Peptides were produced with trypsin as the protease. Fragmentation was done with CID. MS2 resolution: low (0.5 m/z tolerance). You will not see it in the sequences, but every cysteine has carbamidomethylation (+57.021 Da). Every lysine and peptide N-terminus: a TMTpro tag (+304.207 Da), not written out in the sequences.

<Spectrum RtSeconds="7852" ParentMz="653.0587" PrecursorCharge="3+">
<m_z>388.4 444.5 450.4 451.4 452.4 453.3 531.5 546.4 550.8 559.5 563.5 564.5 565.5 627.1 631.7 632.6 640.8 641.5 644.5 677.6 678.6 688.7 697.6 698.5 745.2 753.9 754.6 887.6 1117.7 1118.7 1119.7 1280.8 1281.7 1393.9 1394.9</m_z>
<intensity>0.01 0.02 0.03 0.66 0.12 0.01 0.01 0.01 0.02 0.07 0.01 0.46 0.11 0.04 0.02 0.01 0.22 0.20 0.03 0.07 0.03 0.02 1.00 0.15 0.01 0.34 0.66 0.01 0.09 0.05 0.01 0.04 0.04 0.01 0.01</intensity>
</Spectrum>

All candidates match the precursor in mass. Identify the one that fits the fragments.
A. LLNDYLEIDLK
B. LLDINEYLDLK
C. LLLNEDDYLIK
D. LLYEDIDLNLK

C fits best. Matched ions (b and y): 4 for A, 4 for B, 9 for C and 6 for D.

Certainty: 0.99
Assigned peaks:
| m/z | ion |
|---|---|
| 697.6 | b9++ |
| 451.4 | y1 |
| 564.5 | y2 |
| 753.9 | b10++ |
| 640.8 | b8++ |
| 452.4 | y1 iso1 |
| 565.5 | y2 iso1 |
| 1117.7 | b7 |
| 677.6 | y3 |
| 559.5 | b7++ |
| 1118.7 | b7 iso1 |
| 1280.8 | b8 |
| 1281.7 | b8 iso1 |
| 644.5 | b3 |
| 678.6 | y3 iso1 |
| 1394.9 | b9 iso1 |
| 1393.9 | b9 |
| 887.6 | b5 |
| 531.5 | b2 |